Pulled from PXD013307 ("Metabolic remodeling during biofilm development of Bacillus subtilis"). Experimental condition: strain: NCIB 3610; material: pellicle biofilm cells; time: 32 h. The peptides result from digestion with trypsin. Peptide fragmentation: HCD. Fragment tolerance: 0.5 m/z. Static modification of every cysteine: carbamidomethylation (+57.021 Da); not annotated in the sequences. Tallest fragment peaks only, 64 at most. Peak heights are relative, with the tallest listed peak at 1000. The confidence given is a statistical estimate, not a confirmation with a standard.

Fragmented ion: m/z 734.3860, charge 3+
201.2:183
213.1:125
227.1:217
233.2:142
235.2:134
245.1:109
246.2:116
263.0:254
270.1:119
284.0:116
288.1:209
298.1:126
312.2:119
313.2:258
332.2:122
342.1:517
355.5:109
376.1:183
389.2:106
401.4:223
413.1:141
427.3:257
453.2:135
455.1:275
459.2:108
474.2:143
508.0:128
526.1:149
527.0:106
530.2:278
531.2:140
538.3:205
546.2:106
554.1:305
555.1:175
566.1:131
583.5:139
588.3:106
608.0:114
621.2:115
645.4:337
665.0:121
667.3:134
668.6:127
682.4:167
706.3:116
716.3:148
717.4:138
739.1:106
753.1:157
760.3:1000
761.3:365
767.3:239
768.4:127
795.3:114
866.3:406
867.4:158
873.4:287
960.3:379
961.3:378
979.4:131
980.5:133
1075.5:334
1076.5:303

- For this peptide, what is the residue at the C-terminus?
  R, that is, arginine.

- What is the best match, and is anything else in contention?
  AIQPEDIVIFDSLDDEILR
Match confidence: confident

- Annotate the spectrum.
  m/z 201.2: y3++
m/z 270.1: y2-H2O+ or b5++
m/z 288.1: y2+
m/z 313.2: b3+
m/z 530.2: y4+
m/z 538.3: y9++
m/z 621.2: b11++
m/z 645.4: y5+
m/z 665.0: b12++
m/z 668.6: y11++
m/z 760.3: y6+
m/z 761.3: y6+ 13C
m/z 767.3: b7+
m/z 768.4: b7+ 13C
m/z 866.3: b8+
m/z 867.4: b8+ 13C
m/z 873.4: y7+
m/z 960.3: y8+
m/z 979.4: b9+
m/z 1075.5: y9+

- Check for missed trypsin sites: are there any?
  Zero.

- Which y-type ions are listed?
  y2, y3, y4, y5, y6, y7, y8, y9 and y11.

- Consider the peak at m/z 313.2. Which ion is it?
  The signal at m/z 313.2 corresponds to b3+, namely the first 3 residues (AIQ), charge 1+.

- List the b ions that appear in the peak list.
  b3, b7, b8, b9, b11 and b12.